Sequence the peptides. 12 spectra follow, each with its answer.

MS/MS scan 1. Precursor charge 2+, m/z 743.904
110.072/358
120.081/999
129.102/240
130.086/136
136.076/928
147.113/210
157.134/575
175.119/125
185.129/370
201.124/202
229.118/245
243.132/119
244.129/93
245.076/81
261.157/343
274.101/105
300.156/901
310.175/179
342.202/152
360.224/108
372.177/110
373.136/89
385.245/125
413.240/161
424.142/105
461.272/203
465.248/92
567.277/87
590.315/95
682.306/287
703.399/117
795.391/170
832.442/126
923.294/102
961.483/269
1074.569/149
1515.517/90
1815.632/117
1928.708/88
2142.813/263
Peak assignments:
147.113	y1
261.157	y2
360.224	y3
461.272	y4
590.315	y5
703.399	y6
832.442	y7
961.483	y8
1074.569	y9
185.129	b2
300.156	b3
413.240	b4
129.102	y1-H2O
130.086	y1-NH3
244.129	y2-NH3
157.134	a2
385.245	a4
201.124	TV internal
229.118	LD internal
243.132	LE internal
342.202	LDL internal
372.177	LEE internal
Candidate peptides:
1. ALDLLEELETVNK (0.99)

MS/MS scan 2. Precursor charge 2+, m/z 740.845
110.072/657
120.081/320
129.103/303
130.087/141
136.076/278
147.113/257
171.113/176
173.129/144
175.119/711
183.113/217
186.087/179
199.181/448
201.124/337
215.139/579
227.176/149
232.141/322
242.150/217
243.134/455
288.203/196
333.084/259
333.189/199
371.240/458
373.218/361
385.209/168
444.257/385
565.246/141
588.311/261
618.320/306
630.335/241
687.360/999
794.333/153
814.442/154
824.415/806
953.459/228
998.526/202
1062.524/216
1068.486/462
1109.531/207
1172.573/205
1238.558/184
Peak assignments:
175.119	y1
373.218	y3
444.257	y4
630.335	y5
687.360	y6
824.415	y7
953.459	y8
1068.486	y9
794.333	b7
110.072	H immonium
Candidate peptides:
1. (pyro)-QTSIDEHGWAPTR (0.99)

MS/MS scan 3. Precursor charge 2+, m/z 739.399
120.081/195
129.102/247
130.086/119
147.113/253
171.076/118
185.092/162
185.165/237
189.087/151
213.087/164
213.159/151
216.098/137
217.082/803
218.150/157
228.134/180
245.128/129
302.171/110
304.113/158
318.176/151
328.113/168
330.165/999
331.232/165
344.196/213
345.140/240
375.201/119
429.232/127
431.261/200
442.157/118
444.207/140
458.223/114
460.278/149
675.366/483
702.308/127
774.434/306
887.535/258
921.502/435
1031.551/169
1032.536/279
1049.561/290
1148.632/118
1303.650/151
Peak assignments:
147.113	y1
218.150	y2
331.232	y3
460.278	y4
675.366	y6
774.434	y7
921.502	y8
1049.561	y9
1148.632	y10
217.082	b2
330.165	b3
429.232	b4
129.102	y1-H2O
130.086	y1-NH3
1031.551	y9-H2O
1032.536	y9-NH3
189.087	a2
302.171	a3
185.165	LV-CO internal
213.159	LV internal
216.098	SQ internal
228.134	VQ internal
345.140	SQE internal
375.201	VQF internal
444.207	VSQE internal
458.223	SQEL internal
120.081	F immonium
Candidate peptides:
1. TDLVQFVSQELAK (0.99)

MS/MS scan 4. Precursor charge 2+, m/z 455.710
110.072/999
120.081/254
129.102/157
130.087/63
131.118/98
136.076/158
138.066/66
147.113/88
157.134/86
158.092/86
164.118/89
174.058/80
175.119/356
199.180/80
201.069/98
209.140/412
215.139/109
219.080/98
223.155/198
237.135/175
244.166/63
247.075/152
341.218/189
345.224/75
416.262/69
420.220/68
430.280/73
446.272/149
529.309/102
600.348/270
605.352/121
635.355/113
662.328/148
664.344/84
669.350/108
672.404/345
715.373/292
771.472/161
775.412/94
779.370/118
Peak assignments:
175.119	y1
345.224	y3
446.272	y4
664.344	y6
779.370	y7
247.075	b2
158.092	y1-NH3
529.309	y5-CH4SO
600.348	y6-CH4SO
715.373	y7-CH4SO
219.080	a2
Candidate peptides:
1. MDAM(ox)TGLR (0.99)

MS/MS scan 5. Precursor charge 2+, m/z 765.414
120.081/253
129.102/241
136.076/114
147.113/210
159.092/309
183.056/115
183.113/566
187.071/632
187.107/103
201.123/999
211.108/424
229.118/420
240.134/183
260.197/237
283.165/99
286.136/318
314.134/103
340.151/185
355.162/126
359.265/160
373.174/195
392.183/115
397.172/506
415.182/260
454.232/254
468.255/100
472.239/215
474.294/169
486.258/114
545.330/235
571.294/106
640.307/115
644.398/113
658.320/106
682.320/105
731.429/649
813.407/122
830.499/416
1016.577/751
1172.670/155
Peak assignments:
147.113	y1
260.197	y2
359.265	y3
474.294	y4
545.330	y5
644.398	y6
731.429	y7
830.499	y8
1016.577	y9
1172.670	y11
229.118	b2
415.182	b4
129.102	y1-H2O
211.108	b2-H2O
340.151	b3-H2O
397.172	b4-H2O
682.320	b6-H2O
201.123	a2
187.071	EG internal
187.107	VS internal
373.174	SVAD internal
159.092	W immonium
Candidate peptides:
1. EVEGVWVSVADVLK (0.99)

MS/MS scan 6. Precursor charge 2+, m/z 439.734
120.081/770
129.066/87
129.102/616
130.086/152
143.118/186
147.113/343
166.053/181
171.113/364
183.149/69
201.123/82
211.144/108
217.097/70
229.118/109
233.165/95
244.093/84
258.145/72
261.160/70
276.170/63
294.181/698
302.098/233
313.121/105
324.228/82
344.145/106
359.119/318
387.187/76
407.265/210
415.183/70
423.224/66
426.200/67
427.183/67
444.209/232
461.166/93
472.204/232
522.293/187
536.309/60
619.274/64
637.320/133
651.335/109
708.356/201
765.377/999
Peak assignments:
147.113	y1
294.181	y2
407.265	y3
522.293	y4
637.320	y5
708.356	y6
765.377	y7
171.113	b2
472.204	b5
129.102	y1-H2O
130.086	y1-NH3
276.170	y2-H2O
143.118	a2
444.209	a5
129.066	GA internal
201.123	DL-CO internal
229.118	DL internal
233.165	LF-CO internal
244.093	GAD internal
261.160	LF internal
302.098	ADD internal
344.145	DDL internal
359.119	GADD internal
415.183	ADDL internal
120.081	F immonium
Candidate peptides:
1. LGADDLFK (0.99)

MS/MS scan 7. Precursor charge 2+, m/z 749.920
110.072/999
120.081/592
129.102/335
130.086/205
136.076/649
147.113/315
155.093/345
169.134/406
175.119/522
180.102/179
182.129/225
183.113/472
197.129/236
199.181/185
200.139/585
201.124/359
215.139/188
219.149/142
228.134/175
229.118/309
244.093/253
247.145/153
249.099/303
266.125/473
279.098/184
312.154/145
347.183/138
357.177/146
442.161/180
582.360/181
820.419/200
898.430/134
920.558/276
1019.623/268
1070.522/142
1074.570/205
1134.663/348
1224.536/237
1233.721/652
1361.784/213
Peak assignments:
175.119	y1
920.558	y8
1019.623	y9
1134.663	y10
1233.721	y11
1361.784	y12
266.125	b2
249.099	b2-NH3
347.183	b3-H2O
110.072	H immonium
136.076	Y immonium
Candidate peptides:
1. HQVDVYVLSVLAR (0.99)

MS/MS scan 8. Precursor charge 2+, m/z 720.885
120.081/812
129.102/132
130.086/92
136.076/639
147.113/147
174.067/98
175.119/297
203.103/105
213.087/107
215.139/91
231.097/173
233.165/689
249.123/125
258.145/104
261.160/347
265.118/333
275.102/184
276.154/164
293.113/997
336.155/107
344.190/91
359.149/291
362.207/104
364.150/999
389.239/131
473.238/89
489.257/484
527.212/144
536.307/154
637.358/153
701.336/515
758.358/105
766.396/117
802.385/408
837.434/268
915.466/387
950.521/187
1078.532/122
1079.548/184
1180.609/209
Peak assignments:
147.113	y1
276.154	y2
389.239	y3
536.307	y4
637.358	y5
766.396	y6
837.434	y7
950.521	y8
1180.609	y10
261.160	b2
362.207	b3
129.102	y1-H2O
130.086	y1-NH3
258.145	y2-H2O
473.238	b4-H2O
233.165	a2
120.081	F immonium
Candidate peptides:
1. IFTELAETFLEK (0.99)

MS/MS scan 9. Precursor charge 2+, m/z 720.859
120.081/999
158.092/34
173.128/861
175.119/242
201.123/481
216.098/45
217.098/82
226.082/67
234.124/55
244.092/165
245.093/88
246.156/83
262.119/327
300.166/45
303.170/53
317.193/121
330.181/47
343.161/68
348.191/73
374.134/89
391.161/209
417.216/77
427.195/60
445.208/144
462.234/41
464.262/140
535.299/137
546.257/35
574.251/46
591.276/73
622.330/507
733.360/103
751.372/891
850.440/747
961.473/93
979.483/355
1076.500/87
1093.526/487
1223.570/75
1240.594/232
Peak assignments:
175.119	y1
246.156	y2
317.193	y3
464.262	y4
535.299	y5
622.330	y6
751.372	y7
850.440	y8
979.483	y9
1093.526	y10
1240.594	y11
201.123	b2
348.191	b3
462.234	b4
591.276	b5
158.092	y1-NH3
300.166	y3-NH3
733.360	y7-H2O
961.473	y9-H2O
1076.500	y10-NH3
1223.570	y11-NH3
330.181	b3-H2O
445.208	b4-NH3
574.251	b5-NH3
173.128	a2
216.098	NE-CO internal
226.082	NE-H2O internal
234.124	FN-CO internal
244.092	NE internal
262.119	FN internal
343.161	NEV internal
391.161	FNE internal
120.081	F immonium
Candidate peptides:
1. SLFNEVESAFAAR (0.99)

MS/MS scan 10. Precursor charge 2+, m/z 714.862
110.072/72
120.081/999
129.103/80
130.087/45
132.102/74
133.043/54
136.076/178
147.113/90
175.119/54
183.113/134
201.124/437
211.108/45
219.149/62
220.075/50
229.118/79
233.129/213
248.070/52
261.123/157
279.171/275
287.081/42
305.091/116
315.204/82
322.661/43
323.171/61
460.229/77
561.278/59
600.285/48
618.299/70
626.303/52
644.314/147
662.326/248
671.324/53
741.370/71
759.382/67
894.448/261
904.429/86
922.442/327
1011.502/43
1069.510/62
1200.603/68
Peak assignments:
132.102	y1
279.171	y2
1200.603	y10
229.118	b2
211.108	b2-H2O
201.124	a2
233.129	PY-CO internal
261.123	PY internal
323.171	PPQ internal
460.229	PPQH internal
561.278	PPQHT internal
662.326	PPQHTT internal
110.072	H immonium
120.081	F immonium
136.076	Y immonium
Candidate peptides:
1. EVPPQHTTPYFL (0.90)

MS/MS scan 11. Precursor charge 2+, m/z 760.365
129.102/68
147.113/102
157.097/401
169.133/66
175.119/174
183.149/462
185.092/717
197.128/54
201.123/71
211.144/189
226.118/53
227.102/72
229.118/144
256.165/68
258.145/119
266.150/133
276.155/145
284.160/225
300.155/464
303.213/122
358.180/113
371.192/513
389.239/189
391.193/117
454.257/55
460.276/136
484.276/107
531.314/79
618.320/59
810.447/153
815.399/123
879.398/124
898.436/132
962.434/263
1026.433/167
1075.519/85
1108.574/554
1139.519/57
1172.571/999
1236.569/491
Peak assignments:
175.119	y1
391.193	y3
618.320	y5
879.398	y7
1026.433	y8
1139.519	y9
1236.569	y10
185.092	b2
284.160	b3
815.399	y7-CH4SO
962.434	y8-CH4SO
1075.519	y9-CH4SO
1172.571	y10-CH4SO
266.150	b3-H2O
157.097	a2
256.165	a3
358.180	PIM(ox) internal
Candidate peptides:
1. SPVPIM(ox)NM(ox)NLSER (0.99)

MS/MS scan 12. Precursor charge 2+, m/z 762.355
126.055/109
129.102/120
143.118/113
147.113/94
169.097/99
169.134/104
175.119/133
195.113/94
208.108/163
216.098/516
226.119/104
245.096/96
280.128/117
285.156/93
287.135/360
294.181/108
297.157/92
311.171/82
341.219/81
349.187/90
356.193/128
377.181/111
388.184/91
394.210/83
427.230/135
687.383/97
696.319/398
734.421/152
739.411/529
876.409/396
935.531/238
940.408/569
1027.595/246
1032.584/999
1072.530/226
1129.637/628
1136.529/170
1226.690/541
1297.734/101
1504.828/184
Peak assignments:
147.113	y1
696.319	y6
940.408	y8
1136.529	y10
216.098	b2
287.135	b3
388.184	b4
129.102	y1-H2O
876.409	y8-CH4SO
1072.530	y10-CH4SO
294.181	PVP internal
Candidate peptides:
1. TNATPVPM(ox)PSDYSK (0.90)

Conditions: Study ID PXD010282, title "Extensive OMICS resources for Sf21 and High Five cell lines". Organisms in this study: Spodoptera frugiperda and Trichoplusia ni. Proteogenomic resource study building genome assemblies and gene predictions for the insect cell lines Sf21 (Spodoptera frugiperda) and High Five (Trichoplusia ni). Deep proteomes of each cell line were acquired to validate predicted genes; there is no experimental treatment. Digestion of the proteins employed trypsin. Fragment m/z values are singly charged equivalents where a charge could be assigned, and as recorded otherwise.